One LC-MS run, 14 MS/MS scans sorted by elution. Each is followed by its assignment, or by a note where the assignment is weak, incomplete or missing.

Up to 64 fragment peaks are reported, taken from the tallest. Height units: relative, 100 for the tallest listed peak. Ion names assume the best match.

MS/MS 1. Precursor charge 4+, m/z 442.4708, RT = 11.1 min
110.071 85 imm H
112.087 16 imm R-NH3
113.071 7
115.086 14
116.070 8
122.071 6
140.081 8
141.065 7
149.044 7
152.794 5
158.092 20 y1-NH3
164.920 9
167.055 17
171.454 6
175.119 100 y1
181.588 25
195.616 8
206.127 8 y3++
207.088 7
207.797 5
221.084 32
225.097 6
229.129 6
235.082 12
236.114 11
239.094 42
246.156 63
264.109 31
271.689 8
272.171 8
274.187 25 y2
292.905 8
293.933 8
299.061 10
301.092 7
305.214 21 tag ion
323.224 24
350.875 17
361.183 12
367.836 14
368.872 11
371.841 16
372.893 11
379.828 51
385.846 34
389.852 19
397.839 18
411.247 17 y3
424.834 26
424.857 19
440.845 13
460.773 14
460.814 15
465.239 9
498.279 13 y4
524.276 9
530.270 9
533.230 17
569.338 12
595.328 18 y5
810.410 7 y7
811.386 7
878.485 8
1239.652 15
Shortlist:
1. [+304.2071]-QGS[+79.9663]GSRQSPSHVR - 45%
2. [+304.2071]-QGSGS[+79.9663]RQSPSHVR - 30%
3. [+304.2071]-QGSGSRQS[+79.9663]PSHVR - 25%
The peaks do not settle the modification site.

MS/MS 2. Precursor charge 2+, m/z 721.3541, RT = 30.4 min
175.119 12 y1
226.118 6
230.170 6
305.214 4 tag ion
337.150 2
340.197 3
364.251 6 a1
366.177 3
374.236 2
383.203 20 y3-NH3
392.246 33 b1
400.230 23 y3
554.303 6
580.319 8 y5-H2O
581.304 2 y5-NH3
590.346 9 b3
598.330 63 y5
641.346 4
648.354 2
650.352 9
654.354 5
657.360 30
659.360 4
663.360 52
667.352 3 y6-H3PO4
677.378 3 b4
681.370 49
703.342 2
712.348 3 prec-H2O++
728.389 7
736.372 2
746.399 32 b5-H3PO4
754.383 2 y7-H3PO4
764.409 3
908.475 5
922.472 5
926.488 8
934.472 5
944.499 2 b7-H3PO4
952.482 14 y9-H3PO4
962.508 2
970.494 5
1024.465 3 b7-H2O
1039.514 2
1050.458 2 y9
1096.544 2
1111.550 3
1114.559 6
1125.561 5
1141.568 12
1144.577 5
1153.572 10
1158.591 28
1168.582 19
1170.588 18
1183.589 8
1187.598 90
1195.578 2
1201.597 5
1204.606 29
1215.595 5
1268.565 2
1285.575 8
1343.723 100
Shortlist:
1. [+304.2071]-SPTSS[+79.9663]PTPQR - 98%
Calculated mass: 1440.6935 Da
Intensity explained: 30%

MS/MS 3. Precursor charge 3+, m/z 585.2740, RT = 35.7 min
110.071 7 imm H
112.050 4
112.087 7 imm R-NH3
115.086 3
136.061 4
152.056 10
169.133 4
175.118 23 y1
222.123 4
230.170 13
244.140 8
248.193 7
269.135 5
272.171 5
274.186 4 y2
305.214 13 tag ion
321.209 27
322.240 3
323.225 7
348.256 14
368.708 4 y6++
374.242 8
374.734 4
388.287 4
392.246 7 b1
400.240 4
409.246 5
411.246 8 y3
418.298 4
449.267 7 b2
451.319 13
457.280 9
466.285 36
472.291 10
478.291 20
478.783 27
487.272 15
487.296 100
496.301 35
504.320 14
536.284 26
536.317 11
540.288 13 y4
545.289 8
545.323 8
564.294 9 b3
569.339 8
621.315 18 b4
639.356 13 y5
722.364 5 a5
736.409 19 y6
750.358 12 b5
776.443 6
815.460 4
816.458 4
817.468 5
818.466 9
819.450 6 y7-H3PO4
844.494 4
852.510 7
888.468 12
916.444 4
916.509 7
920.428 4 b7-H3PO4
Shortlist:
1. [+304.2071]-SGDGEST[+79.9663]PVEHVR - 90%
2. [+304.2071]-SGDGES[+79.9663]TPVEHVR - 5%
The peaks do not settle the modification site.
Calculated mass: 1752.8004 Da
Intensity explained: 25%

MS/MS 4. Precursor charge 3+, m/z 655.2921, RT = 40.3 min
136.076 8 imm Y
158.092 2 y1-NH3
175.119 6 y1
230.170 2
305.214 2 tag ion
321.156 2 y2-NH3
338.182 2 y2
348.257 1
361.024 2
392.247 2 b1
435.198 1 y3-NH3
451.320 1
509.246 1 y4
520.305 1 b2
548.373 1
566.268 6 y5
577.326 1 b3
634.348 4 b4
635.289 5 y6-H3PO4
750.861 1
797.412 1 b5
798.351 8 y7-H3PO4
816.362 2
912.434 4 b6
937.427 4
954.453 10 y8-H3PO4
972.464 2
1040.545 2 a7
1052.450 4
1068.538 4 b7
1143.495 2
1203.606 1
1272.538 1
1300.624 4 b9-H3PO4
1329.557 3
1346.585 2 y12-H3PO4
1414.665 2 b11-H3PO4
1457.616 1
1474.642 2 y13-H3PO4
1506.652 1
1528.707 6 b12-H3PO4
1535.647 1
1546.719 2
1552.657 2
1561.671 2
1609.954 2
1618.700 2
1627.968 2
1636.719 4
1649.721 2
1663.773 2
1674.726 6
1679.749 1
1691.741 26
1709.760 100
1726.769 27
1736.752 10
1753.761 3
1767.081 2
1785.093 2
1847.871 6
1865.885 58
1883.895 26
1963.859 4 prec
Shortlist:
1. [+304.2071]-SQGGYDRYS[+79.9663]GGNYR - 99%
Calculated mass: 1962.8546 Da
Intensity explained: 22%

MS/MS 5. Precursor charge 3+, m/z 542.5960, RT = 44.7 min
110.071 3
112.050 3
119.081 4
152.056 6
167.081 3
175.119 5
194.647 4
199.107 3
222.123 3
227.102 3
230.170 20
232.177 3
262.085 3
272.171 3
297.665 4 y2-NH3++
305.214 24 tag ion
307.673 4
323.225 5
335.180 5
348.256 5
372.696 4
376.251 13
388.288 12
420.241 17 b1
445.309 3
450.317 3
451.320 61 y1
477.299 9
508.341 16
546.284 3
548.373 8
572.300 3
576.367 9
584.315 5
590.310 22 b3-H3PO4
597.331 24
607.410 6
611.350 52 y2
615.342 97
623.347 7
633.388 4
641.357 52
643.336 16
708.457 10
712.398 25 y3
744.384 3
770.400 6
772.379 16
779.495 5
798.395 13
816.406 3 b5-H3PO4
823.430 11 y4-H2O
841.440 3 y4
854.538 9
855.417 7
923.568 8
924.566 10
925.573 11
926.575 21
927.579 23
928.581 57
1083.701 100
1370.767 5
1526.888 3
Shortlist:
1. [+304.2071]-DTS[+79.9663]PETC[+57.0215]K[+304.2071] - 80%
2. [+304.2071]-DT[+79.9663]SPETC[+57.0215]K[+304.2071] - 15%
The peaks do not settle the modification site.

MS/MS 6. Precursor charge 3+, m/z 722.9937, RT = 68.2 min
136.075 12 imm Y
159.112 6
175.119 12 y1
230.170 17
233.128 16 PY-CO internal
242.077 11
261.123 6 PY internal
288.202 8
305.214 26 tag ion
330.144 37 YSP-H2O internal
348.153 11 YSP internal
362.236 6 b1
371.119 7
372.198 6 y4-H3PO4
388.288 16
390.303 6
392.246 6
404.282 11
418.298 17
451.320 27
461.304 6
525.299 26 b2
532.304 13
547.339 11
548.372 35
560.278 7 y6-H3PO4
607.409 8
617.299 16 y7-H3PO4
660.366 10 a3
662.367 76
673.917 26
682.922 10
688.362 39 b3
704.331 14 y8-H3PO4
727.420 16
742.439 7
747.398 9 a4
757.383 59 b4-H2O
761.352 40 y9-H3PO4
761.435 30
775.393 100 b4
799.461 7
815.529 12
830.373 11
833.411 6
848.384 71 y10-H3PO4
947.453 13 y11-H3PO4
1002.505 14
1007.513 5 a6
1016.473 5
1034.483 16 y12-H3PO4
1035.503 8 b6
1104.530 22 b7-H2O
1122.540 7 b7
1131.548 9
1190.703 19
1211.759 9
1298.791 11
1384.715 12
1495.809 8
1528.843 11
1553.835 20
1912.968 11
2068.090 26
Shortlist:
1. [+304.2071]-GYYSPYSVSGSGSTAGS[+79.9663]R - 80%
2. [+304.2071]-GYYSPYSVSGSGS[+79.9663]TAGSR - 10%
3. [+304.2071]-GYYSPYSVSGSGST[+79.9663]AGSR - 10%
The peaks do not settle the modification site.

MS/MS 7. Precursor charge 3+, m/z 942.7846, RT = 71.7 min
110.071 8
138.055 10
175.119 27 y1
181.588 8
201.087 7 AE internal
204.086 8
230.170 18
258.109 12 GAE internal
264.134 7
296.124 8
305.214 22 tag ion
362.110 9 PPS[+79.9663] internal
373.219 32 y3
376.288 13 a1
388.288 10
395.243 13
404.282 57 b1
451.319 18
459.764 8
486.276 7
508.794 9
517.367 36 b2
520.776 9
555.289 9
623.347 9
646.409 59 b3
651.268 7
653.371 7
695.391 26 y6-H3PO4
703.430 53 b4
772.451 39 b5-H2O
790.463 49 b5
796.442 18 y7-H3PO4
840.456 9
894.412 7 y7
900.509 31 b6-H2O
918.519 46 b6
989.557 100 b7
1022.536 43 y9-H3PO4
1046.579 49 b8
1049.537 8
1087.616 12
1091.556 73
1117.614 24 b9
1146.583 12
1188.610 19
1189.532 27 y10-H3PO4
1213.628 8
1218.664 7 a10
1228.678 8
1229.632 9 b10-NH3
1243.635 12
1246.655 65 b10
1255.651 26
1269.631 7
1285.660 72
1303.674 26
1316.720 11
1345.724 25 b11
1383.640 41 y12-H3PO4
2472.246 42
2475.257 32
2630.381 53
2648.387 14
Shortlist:
1. [+304.2071]-VLEGSQAGAEVPPS[+79.9663]PETPRS[+79.9663]PTR - 90%
2. [+304.2071]-VLEGSQAGAEVPPS[+79.9663]PET[+79.9663]PRSPTR - 5%
The peaks do not settle the modification site.
Calculated mass: 2825.3323 Da
Intensity explained: 60%

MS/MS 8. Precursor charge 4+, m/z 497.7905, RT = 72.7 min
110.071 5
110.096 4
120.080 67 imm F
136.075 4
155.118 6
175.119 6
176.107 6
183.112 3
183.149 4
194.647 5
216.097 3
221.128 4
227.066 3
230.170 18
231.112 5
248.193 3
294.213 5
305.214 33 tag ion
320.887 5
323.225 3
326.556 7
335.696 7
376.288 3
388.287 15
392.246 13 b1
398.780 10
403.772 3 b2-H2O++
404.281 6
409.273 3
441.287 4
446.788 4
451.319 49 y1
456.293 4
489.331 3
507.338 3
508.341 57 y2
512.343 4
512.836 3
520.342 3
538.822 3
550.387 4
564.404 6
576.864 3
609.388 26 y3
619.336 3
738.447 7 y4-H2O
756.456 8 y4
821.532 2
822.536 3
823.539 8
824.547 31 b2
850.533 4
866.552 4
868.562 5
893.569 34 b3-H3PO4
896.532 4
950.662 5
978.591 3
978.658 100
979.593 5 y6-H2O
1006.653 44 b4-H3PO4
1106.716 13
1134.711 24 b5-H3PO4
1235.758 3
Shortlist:
1. [+304.2071]-SK[+304.2071]S[+79.9663]LQFTGK[+304.2071] - 90%
Calculated mass: 1987.1325 Da
Intensity explained: 54%

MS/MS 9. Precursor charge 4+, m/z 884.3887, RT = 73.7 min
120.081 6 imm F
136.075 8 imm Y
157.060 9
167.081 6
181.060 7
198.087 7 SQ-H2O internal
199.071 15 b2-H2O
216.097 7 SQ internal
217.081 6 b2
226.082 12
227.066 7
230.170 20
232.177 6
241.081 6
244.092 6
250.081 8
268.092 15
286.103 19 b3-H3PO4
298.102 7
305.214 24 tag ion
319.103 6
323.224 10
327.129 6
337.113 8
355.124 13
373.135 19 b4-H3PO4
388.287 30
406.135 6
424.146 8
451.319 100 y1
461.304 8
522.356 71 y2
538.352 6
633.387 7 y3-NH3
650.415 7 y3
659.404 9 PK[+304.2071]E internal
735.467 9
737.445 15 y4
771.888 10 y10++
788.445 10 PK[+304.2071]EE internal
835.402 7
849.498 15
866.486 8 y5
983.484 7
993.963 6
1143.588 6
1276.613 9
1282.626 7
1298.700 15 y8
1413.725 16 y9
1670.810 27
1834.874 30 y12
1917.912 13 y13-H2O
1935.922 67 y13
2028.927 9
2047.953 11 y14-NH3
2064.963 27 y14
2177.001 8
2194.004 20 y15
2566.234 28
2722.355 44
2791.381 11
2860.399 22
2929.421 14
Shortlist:
1. [+42.0106]-SSS[+79.9663]SSSS[+79.9663]PK[+304.2071]EETYEEDREFESQAK[+304.2071] - 35%
2. [+42.0106]-SSSS[+79.9663]SSS[+79.9663]PK[+304.2071]EETYEEDREFESQAK[+304.2071] - 5%
3. [+42.0106]-SSS[+79.9663]SSS[+79.9663]SPK[+304.2071]EETYEEDREFESQAK[+304.2071] - 5%
4. [+42.0106]-SSSSSS[+79.9663]S[+79.9663]PK[+304.2071]EETYEEDREFESQAK[+304.2071] - 5%
5. anything else - 50%
The peaks do not settle the modification site.

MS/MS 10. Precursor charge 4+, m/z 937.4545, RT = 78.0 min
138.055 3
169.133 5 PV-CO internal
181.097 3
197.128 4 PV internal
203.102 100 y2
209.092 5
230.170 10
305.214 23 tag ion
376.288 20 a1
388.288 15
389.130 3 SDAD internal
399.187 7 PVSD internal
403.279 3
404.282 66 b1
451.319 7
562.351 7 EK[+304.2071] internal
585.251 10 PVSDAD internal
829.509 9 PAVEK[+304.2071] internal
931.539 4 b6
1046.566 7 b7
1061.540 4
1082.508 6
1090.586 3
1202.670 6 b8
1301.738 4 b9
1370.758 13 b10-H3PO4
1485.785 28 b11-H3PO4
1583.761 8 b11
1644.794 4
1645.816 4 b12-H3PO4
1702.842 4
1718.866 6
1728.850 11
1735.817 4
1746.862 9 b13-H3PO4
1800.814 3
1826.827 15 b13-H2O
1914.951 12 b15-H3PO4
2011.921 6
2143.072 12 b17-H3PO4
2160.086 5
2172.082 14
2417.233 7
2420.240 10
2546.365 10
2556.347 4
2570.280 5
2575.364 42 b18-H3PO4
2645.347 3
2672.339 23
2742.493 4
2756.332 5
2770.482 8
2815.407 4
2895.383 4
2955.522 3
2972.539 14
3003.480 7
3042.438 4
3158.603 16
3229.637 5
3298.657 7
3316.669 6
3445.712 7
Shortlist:
1. [+304.2071]-VPTTVEDRVS[+79.9663]DC[+57.0215]TPAVEK[+304.2071]PVSDADASEPS - 90%
Calculated mass: 3745.7891 Da
Intensity explained: 61%

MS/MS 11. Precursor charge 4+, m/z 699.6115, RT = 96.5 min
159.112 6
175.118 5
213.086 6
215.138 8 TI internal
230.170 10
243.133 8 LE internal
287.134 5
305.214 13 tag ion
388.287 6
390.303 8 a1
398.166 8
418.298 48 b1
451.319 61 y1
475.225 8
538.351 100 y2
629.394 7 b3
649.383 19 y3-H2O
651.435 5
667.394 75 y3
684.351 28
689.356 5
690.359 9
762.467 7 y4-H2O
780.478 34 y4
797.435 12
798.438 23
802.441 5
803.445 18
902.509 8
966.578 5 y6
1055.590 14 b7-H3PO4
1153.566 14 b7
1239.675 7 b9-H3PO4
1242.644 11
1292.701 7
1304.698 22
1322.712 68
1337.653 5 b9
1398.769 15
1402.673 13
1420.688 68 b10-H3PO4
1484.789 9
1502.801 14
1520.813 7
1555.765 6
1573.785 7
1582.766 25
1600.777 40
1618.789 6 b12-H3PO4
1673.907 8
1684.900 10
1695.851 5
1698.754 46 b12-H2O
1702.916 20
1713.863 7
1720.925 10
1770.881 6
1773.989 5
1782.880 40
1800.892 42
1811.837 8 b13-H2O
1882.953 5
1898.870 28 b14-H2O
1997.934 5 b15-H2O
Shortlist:
1. [+304.2071]-LPNNS[+79.9663]SRPST[+79.9663]PTISVLESK[+304.2071] - 70%
2. [+304.2071]-LPNNSS[+79.9663]RPST[+79.9663]PTISVLESK[+304.2071] - 20%
The peaks do not settle the modification site.

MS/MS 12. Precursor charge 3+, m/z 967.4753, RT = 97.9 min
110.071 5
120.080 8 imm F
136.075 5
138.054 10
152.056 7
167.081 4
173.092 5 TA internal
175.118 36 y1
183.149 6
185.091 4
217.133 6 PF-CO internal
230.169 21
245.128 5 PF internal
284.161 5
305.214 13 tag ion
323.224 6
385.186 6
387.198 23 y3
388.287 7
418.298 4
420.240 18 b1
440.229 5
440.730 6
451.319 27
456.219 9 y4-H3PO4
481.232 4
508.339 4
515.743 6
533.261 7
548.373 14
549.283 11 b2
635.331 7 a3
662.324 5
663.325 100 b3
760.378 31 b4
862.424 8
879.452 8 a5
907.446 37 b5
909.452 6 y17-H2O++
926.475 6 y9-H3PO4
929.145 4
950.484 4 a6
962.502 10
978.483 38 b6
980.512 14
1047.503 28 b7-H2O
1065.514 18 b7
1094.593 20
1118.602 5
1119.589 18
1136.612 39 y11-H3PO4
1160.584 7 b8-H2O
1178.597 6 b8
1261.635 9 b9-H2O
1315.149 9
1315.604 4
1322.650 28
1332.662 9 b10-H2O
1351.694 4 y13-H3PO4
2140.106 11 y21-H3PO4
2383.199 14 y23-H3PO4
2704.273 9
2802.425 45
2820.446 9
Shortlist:
1. [+304.2071]-DENPFASLTATSQPIATAARS[+79.9663]PDR - 98%
Calculated mass: 2899.4038 Da
Intensity explained: 59%

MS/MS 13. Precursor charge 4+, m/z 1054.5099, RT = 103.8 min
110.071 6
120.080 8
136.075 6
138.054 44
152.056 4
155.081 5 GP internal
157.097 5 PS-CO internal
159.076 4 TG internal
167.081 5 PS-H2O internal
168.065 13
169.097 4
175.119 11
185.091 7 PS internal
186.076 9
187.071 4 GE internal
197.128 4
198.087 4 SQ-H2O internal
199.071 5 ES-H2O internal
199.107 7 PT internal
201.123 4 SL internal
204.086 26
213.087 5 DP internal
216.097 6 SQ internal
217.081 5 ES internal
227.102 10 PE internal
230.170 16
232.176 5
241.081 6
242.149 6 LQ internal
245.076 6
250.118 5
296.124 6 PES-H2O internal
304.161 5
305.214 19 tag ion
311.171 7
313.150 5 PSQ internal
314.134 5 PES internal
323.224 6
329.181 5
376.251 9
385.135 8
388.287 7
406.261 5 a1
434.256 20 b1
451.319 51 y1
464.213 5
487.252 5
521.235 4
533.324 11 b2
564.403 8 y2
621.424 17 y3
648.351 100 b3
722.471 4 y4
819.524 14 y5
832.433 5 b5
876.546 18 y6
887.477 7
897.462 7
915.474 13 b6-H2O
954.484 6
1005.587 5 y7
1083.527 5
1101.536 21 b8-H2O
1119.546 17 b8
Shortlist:
1. [+304.2071]-EVDPSTGELQS[+79.9663]LQMPESEGPSSLDPSQEGPTGLK[+304.2071] - 30%
2. [+304.2071]-EVDPSTGELQSLQMPES[+79.9663]EGPSSLDPSQEGPTGLK[+304.2071] - 15%
3. [+304.2071]-EVDPSTGELQSLQMPESEGPS[+79.9663]SLDPSQEGPTGLK[+304.2071] - 15%
4. [+304.2071]-EVDPSTGELQSLQMPESEGPSS[+79.9663]LDPSQEGPTGLK[+304.2071] - 15%
5. anything else - 25%
The peaks do not settle the modification site.

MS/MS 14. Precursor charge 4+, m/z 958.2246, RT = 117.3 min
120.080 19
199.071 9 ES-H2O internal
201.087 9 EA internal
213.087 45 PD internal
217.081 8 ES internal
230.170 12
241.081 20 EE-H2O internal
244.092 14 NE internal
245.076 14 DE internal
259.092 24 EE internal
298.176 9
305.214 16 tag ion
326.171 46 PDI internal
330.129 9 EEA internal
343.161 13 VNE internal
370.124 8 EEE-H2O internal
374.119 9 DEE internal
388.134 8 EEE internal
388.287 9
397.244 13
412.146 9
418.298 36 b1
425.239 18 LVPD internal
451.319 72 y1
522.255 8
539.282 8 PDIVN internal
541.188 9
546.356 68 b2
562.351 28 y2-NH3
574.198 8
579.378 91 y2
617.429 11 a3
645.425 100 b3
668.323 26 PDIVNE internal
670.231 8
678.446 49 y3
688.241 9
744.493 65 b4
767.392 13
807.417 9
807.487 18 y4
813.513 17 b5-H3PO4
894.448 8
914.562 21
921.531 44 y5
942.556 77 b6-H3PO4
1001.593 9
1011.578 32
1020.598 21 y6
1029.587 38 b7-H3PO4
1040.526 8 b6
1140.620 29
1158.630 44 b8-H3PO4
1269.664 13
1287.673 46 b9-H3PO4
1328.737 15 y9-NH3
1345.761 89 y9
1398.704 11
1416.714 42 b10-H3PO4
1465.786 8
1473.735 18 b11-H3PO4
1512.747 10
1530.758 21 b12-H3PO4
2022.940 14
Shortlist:
1. [+304.2071]-LQVVS[+79.9663]ESEEEGGADEEEALVPDIVNEVQK[+304.2071] - 90%
2. [+304.2071]-LQVVSES[+79.9663]EEEGGADEEEALVPDIVNEVQK[+304.2071] - 10%
The peaks do not settle the modification site.
Calculated mass: 3828.8691 Da
Intensity explained: 82%

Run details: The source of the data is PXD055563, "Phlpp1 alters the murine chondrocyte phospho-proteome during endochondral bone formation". Derived from Mus musculus. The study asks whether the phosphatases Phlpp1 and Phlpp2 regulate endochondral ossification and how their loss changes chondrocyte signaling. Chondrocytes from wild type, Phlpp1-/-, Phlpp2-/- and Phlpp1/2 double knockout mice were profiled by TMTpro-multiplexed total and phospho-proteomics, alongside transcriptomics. Recorded for this sample: material: chondrocytes; extract: phosphopeptide enriched (Fe-NTA); fraction: 11. Digest: trypsin. Spectra from Orbitrap Fusion Lumos.